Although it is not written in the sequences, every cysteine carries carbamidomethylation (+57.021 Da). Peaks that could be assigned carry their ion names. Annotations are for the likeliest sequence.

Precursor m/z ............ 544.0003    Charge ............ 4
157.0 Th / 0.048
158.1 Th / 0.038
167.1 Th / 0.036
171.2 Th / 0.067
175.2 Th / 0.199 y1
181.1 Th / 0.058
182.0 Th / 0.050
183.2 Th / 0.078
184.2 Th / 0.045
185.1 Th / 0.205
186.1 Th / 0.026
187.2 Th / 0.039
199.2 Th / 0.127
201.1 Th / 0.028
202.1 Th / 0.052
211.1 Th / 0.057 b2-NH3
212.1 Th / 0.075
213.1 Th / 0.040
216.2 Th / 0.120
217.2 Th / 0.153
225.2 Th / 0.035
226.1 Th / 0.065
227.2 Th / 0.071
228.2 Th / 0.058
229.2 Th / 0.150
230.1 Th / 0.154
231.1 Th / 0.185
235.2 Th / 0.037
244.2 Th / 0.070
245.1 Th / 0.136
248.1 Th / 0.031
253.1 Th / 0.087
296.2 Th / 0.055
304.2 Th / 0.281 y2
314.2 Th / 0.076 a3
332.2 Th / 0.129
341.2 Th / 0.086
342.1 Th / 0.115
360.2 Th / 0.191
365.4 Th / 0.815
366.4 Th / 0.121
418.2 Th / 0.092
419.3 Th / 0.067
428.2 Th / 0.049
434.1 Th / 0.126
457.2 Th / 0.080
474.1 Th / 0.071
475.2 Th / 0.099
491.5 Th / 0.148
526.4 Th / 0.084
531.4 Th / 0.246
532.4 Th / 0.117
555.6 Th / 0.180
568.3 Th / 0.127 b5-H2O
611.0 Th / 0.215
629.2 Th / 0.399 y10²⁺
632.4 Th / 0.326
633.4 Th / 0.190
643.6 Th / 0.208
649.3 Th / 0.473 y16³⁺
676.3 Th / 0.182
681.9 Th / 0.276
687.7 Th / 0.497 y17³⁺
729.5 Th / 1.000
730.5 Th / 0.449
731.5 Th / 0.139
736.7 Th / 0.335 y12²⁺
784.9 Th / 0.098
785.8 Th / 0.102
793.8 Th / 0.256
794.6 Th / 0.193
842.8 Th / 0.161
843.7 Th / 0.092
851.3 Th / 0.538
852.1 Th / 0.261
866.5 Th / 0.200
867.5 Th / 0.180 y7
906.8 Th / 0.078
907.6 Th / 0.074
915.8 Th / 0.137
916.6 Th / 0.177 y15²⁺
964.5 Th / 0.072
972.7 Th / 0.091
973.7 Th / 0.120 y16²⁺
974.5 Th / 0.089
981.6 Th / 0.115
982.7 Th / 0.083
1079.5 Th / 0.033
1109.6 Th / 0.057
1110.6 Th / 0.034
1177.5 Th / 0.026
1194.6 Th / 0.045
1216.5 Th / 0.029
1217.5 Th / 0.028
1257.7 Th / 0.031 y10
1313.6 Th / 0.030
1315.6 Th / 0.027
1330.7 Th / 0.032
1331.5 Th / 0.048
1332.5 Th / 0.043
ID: INNEDN[Deamidated]SQFKDHPTLN[Deamidated]ER (confidence 25%) or INN[Deamidated]EDNSQFKDHPTLN[Deamidated]ER (confidence 15%) or IN[Deamidated]NEDNSQFKDHPTLN[Deamidated]ER (confidence 10%) or INNEDN[Deamidated]SQ[Deamidated]FKDHPTLNER (confidence 10%) or other (confidence 40%)
Precursor neutral mass: 2171.972 Da

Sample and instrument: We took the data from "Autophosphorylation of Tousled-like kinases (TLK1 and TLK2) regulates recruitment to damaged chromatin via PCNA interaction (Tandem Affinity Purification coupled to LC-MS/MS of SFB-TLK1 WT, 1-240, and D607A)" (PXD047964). Taxon: Homo sapiens. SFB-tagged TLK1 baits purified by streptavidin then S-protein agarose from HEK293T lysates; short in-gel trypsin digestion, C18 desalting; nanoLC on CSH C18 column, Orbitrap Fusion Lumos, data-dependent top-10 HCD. The sample: strain: HEK293T; material: cells; treatment: tandem affinity purification with SFB-TLK1 bait; extract: streptavidin and S-protein affinity purified complexes. The peptides result from digestion with trypsin. The instrument was Orbitrap Fusion Lumos. The fragment scans are low resolution (about ±0.5 m/z).